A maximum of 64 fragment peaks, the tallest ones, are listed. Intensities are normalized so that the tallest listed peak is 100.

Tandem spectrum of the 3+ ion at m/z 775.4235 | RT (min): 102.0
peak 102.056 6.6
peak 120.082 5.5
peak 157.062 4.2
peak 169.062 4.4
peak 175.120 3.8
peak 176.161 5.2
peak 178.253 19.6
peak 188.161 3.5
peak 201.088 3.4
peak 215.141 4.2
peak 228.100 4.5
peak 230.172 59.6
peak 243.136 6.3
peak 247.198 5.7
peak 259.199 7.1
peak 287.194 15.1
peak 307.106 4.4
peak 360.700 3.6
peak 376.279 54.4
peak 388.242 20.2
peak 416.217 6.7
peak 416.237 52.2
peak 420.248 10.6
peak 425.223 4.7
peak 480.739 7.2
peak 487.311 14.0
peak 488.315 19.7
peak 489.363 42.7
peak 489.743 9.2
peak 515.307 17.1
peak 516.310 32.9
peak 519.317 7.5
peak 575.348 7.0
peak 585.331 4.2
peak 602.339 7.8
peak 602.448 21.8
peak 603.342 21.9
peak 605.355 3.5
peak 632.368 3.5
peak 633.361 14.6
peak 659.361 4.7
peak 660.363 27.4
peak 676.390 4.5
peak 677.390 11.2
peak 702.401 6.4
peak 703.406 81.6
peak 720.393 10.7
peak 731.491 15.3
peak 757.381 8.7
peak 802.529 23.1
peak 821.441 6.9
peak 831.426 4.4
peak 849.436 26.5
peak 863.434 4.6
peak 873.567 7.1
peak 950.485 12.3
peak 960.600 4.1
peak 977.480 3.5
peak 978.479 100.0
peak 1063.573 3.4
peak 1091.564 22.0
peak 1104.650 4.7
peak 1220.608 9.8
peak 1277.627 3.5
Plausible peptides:
1) (+229.16)-W(+3.99)VNSEEIEGSSAAELLK(+229.16)	strong, 90%
Chemical formula: C96[13C]8H168N22[15N]2O35
Theoretical neutral mass: 2323.2313 Da
From protein: CTP synthase (pyrG, Q24MK9)
Protein positions: 328-344
Labelled peaks:
  376.279 y1
  489.363 y2
  602.448 y3
  731.491 y4
  802.529 y5
  873.567 y6
  960.600 y7
  1104.650 y9
  420.248 b1
  519.317 b2
  633.361 b3
  720.393 b4
  849.436 b5
  978.479 b6
  1091.564 b7
  1220.608 b8
  1277.627 b9
  831.426 b5-H2O
  821.441 a5
  950.485 a6
  1063.573 a7
  201.088 int(AE)
  215.141 int(EI-CO)
  243.136 int(EI)
  102.056 imm E
  230.172 whole tag

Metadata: The sample under study is from Desulfitobacterium hafniense DCB-2. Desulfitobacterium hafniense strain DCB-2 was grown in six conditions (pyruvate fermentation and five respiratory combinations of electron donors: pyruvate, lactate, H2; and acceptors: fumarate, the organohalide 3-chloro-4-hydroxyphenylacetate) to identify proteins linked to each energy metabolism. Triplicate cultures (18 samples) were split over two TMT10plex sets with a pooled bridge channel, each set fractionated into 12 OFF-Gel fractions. Sample details: strain: DCB-2; material: cells; extract: OFF-Gel peptide fraction; fraction: 01. Digestion enzyme: trypsin. Spectra from Orbitrap Fusion Lumos, fragmentation method HCD.